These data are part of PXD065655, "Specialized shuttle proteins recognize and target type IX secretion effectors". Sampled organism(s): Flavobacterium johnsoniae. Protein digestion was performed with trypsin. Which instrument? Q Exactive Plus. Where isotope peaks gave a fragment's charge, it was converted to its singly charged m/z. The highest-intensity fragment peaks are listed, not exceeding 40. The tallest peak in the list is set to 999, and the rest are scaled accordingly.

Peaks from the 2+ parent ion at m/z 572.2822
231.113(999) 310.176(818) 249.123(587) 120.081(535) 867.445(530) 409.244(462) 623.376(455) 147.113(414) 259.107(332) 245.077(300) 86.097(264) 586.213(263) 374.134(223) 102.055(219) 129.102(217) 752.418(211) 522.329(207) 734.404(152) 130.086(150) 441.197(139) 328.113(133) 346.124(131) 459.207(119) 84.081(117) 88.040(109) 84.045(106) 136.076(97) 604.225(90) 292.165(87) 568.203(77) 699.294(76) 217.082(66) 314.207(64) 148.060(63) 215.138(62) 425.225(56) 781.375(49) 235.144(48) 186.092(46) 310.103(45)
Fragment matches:
- y1 +K, 147.11
- y2 +Y, 310.18
- y3 +V, 409.24
- y4 +I, 522.33
- y5 +T, 623.38
- y6 +E, 752.42
- y7 +D, 867.45
- y1-H2O, 129.10
- y1-NH3, 130.09
- y2-H2O, 292.17
- y6-H2O, 734.40
- y7-H2O^2+, 425.23
- b2-H2O, 259.11
- b3-H2O, 374.13
- b5-H2O, 604.23
- a1, 102.06
- a2, 249.12
- int TI, 215.14
- int DE-CO, 217.08
- int DE, 245.08
- int TIV, 314.21
- int DET-H2O, 328.11
- int DET, 346.12
- int DETI, 459.21
- Imm-E-H2O, 84.05
- Imm-K-NH3, 84.08
- Imm-L/I, 86.10
- Imm-D, 88.04
- Imm-F, 120.08
- Imm-Y, 136.08
Peptide call: EFDETIVYK
Chance of being right: 99%
PTMs: none
Chemical formula: C53H78N10O18
Precursor error: +0.3 ppm
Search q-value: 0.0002
Source protein: Thiol-disulfide isomerase or thioredoxin (SAMN05444388_101701, A0A1M5H5D7)
Species: Flavobacterium johnsoniae
Neutral mass: 1142.550 Da